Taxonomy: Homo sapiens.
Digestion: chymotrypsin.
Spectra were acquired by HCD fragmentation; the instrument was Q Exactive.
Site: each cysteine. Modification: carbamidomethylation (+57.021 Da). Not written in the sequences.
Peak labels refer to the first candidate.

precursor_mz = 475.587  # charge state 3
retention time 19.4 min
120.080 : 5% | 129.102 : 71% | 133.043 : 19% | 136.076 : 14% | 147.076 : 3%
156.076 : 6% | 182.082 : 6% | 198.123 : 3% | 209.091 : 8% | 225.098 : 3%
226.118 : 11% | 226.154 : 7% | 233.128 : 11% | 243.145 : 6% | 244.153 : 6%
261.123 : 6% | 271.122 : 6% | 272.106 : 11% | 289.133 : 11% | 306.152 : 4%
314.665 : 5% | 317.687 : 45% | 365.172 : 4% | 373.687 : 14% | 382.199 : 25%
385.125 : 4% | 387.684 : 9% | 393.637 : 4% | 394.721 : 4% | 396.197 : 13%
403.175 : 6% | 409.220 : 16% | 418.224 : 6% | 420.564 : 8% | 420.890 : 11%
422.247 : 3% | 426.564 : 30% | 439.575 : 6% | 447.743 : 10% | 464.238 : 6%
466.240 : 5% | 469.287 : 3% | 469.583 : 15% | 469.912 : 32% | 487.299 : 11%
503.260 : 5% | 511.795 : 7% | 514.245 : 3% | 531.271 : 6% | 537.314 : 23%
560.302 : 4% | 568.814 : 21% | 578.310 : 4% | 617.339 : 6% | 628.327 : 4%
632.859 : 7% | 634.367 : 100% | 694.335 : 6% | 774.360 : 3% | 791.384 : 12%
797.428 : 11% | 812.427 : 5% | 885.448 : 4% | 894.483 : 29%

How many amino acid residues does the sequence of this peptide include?
11 amino acid residues.

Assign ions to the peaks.
409.220 y3; 537.314 y4; 634.367 y5; 317.687 y5^2; 797.428 y6; 894.483 y7; 447.743 y7^2; 511.795 y8^2; 568.814 y9^2; 632.859 y10^2; 422.247 y10^3; 289.133 b2; 403.175 b3; 531.271 b4; 628.327 b5; 314.665 b5^2; 791.384 b6; 396.197 b6^2; 617.339 y5-NH3; 560.302 y9-NH3^2; 271.122 b2-H2O; 272.106 b2-NH3; 514.245 b4-NH3; 306.152 b5-NH3^2; 774.360 b6-NH3; 387.684 b6-NH3^2; 133.043 a1; 469.583 p-H2O^3; 469.912 p-NH3^3; 226.154 int KP; 233.128 int PY-CO; 243.145 int KN; 261.123 int PY; 469.287 int PKSR; 503.260 int NKPY; 120.080 imm(F); 136.076 imm(Y)

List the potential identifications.
CKNKPYPKSRF [99%]